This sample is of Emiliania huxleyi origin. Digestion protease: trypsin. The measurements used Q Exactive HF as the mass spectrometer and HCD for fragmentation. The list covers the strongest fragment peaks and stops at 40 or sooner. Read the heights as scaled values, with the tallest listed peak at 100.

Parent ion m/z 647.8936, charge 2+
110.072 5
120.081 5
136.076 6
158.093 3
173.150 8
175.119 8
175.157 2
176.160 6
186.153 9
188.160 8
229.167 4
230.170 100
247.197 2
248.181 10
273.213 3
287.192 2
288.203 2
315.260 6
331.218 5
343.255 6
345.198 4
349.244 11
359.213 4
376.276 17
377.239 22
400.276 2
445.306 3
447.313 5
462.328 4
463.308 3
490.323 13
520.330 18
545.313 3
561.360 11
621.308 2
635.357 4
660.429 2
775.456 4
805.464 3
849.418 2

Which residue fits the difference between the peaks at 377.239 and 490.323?
The gap is 113.084, which matches leucine or isoleucine (L/I), residue mass 113.084.

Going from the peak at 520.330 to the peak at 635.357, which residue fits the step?
A residue mass of 115.027, that of aspartate (D), matches the observed gap of 115.027.

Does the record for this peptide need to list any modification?
Yes. Modification entry: a TMT 6/10/11-plex tag on the N-terminus and a TMT 6/10/11-plex tag on K8.

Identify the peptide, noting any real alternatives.
(+229.16)-FIAVDGSK(+229.16) [very strong]

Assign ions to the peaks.
376.28 [y1+], 463.31 [y2+], 520.33 [y3+], 635.36 [y4+], 805.46 [y6+], 377.24 [b1+], 490.32 [b2+], 561.36 [b3+], 660.43 [b4+], 775.46 [b5+], 349.24 [a1+], 462.33 [a2+], 120.08 [Imm-F], 230.17 [tag ion]